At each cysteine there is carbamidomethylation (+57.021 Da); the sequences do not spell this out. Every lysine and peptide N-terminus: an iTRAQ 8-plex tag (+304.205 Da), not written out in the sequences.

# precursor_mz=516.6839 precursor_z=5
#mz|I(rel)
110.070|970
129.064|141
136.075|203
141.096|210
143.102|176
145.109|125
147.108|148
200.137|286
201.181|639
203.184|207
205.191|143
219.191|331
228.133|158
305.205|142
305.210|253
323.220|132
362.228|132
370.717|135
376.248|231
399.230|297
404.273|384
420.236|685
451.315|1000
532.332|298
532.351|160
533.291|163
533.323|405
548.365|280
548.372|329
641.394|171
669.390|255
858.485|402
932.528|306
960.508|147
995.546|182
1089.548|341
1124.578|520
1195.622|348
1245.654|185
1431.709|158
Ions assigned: {"451.315": "y1 +K", "376.248": "b1 +A", "532.332": "b3 +VG", "669.390": "b4 +H", "370.717": "b5++ +A", "399.230": "b6++ +G", "960.508": "b7 +Y", "1089.548": "b8 +E", "1245.654": "b10 +VG", "1431.709": "b12 +AD", "641.394": "a4", "228.133": "internal-VGA", "110.070": "immonium H", "136.075": "immonium Y", "305.210": "intact tag"}
Likeliest peptide: AVGHAGYEVGADVSGVVAGGAK, good, 90%
Cleavages seen: 10 of 21
Organism: Arachis hypogaea
Neutral mass: 2578.383 Da

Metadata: Biological source: Arachis hypogaea. The sample: run type: fraction series; material: shell; extract: high-pH reversed-phase peptide fraction; itraq channels: mixed treatment conditions. Proteins were proteolysed with trypsin. Data acquired on TripleTOF 5600.